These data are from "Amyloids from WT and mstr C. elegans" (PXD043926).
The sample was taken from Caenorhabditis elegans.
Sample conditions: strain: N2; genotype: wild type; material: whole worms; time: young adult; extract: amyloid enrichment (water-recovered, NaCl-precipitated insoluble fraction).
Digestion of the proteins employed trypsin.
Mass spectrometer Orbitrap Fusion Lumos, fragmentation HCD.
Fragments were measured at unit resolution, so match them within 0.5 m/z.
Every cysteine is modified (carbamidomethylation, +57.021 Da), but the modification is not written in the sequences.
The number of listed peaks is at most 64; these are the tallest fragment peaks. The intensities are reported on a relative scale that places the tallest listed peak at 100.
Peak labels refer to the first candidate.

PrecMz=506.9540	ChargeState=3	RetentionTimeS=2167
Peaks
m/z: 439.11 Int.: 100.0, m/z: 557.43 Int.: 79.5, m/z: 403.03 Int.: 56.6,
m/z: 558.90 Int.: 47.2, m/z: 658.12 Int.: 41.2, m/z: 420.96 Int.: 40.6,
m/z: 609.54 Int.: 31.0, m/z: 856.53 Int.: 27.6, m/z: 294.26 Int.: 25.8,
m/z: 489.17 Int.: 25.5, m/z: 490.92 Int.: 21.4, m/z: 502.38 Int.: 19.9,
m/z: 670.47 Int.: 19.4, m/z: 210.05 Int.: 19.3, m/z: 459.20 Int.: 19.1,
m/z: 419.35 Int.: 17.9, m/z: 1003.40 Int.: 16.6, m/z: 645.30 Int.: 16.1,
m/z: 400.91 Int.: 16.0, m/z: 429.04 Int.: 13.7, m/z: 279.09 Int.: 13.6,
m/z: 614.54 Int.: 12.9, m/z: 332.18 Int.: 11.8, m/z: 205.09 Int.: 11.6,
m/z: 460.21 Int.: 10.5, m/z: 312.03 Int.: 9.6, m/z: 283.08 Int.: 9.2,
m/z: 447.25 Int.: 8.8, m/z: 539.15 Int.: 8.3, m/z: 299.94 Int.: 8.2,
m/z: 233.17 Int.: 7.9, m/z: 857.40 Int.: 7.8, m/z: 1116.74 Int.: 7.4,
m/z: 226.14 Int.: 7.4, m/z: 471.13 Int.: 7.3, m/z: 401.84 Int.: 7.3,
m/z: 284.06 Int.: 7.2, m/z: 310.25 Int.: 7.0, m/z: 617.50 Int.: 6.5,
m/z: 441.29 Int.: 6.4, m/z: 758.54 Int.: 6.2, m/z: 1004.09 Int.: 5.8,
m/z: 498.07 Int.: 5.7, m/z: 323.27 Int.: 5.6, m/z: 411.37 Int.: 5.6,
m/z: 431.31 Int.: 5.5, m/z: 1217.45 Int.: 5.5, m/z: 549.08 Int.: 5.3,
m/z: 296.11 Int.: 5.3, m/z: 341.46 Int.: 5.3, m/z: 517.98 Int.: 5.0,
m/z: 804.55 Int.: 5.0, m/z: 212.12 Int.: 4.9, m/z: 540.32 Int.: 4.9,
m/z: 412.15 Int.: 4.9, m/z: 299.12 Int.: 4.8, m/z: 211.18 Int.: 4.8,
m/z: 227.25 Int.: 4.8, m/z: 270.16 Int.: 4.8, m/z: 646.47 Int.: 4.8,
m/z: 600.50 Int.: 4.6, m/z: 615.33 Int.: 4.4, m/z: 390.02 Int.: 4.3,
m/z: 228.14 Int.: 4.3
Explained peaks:
m/z 332.18: y3 +NAK
m/z 557.43: y5 +PK
m/z 279.09: y5++
m/z 670.47: y6 +L
m/z 856.53: y7 +W
m/z 429.04: y7++
m/z 1003.40: y8 +F
m/z 502.38: y8++
m/z 1116.74: y9 +L
m/z 558.90: y9++
m/z 609.54: y10++ +T
m/z 658.12: y11++ +P
m/z 439.11: y11+++
m/z 205.09: b2 +GF
m/z 403.03: b4 +PT
m/z 645.30: b6-H2O
m/z 323.27: b6-H2O++
m/z 646.47: b6-H2O M+1
m/z 857.40: y7 M+1
What it could be:
- GFPTLFWLPKNAK [99%]
PTMs: none
Calculated monoisotopic mass: 1517.8395 Da
Error: +0.5 ppm
Matched intensity: 56%
Cleavages seen: 8 of 12
Protein match: Protein disulfide-isomerase (pdi-3, G5ED07)
Organism: Caenorhabditis elegans